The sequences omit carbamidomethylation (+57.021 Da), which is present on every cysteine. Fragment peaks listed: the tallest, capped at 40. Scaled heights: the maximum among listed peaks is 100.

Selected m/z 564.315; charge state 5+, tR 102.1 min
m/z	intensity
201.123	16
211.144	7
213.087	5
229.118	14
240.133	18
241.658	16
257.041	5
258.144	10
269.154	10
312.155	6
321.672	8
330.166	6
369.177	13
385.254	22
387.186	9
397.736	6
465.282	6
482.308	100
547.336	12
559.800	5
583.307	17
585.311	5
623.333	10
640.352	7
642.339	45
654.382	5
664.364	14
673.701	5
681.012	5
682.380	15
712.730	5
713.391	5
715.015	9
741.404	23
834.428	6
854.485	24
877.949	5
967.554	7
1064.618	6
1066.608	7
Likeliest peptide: EKEPVVVETVEEKKEPILVCPPLR
Match confidence: very likely
Elemental formula: C126H213N31O39S | Theoretical neutral mass: 2816.5358 Da | Bonds covered: 10 of 23 | Protein: Large ribosomal subunit protein mL50 (MRPL50, Q8N5N7) | Position in protein: 33-56 | Precursor neutral mass: 2816.539 Da
Annotated peaks:
y4 482.308
y5 642.339
y7 854.485
y6 741.404
y3 385.254
b2-H2O 240.133
b5 583.307
internal TV 201.123
y4 2+ 241.658
b6 682.380
internal VE 229.118
b6-H2O 664.364
b3-H2O 369.177
b2 258.144
b3 387.186
y5 2+ 321.672
internal PI 211.144
internal VET-H2O 312.155
y4-NH3 465.282
y9 1064.618
internal VET 330.166
y18 3+ 712.730
b15 3+ 585.311
a6 654.382

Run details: The study covers Homo sapiens and Mus musculus. Peptides were produced with trypsin as the protease. Instrument | Q Exactive.